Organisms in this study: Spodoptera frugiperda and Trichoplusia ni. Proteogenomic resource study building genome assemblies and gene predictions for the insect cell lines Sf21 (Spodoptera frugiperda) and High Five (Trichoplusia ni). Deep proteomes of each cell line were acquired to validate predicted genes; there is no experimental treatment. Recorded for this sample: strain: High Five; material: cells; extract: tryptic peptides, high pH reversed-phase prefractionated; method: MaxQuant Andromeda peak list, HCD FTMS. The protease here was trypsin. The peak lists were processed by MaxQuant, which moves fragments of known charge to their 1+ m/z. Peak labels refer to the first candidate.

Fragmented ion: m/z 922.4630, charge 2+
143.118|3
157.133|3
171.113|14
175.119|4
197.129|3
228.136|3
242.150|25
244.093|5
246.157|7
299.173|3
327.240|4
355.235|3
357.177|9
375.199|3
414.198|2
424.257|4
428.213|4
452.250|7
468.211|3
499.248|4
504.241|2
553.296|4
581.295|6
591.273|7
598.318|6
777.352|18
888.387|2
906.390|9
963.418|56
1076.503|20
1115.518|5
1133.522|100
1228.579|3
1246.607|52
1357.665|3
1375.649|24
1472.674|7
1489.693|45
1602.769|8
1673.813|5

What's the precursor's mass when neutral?
Using (m/z − 1.00728) × 2, the mass is 1842.911 Da.

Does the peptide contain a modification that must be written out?
No modifications to list.

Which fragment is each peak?
a2 143.118 | b2 171.113 | y1 175.119 | internal LN 228.136 | b3 242.150 | internal NE 244.093 | y2 246.157 | internal ALN 299.173 | a4 327.240 | b4 355.235 | internal LNE 357.177 | y3 375.199 | internal NELG 414.198 | internal ALNE 428.213 | b5-NH3 452.250 | y4 504.241 | b6-NH3 581.295 | y5 591.273 | b6 598.318 | y6 777.352 | y7-H2O 888.387 | y7 906.390 | y8 963.418 | y9 1076.503 | y10-H2O 1115.518 | y10 1133.522 | y11 1246.607 | y12 1375.649 | y13-NH3 1472.674 | y13 1489.693 | y14 1602.769 | y15 1673.813

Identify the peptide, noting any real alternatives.
* VAALNELGLGEWSEEAR, confident